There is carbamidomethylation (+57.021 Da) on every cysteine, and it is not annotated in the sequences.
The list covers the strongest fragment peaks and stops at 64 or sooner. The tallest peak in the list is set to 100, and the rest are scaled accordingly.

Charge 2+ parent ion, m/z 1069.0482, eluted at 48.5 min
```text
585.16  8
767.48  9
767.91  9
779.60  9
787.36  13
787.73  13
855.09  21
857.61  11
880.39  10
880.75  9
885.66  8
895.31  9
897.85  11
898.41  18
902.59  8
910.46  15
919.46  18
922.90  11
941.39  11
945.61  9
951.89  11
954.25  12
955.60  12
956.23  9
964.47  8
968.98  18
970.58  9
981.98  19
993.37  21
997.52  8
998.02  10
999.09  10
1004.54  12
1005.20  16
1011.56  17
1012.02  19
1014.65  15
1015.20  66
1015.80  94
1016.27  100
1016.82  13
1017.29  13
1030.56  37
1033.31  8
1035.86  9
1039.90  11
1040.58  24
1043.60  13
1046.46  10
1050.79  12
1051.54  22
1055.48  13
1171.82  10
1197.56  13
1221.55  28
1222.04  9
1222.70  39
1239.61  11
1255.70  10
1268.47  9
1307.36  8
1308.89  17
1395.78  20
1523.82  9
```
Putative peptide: TVVEGQQSSPILMESFEKK (confidence 99%)
PTMs: none
Chemical formula: C93H153N23O32S
Calculated mass: 2136.0773 Da
Precursor error: +2.1 ppm
Matched intensity: 21%
Cleavages seen: 9 of 18
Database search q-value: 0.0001
Observed mass: 2136.082 Da
Residues the ladder does not order: T1-V2, G5-Q6, S9-I11, E14-K19
Peak annotations:
767.48,y6
855.09,y15++
898.41,y7
919.46,y16++
968.98,y17++
1011.56,y8
1221.55,y10 or b12-H2O
1222.70,b12-NH3
1239.61,b12
1308.89,y11
1395.78,y12
1523.82,y13

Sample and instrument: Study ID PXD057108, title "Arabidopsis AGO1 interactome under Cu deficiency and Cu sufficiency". Derived from Arabidopsis thaliana. Cleavage enzyme: trypsin. Tandem mass spectra were obtained on Orbitrap Fusion by means of CID fragmentation. MS2 resolution: low (0.5 m/z tolerance).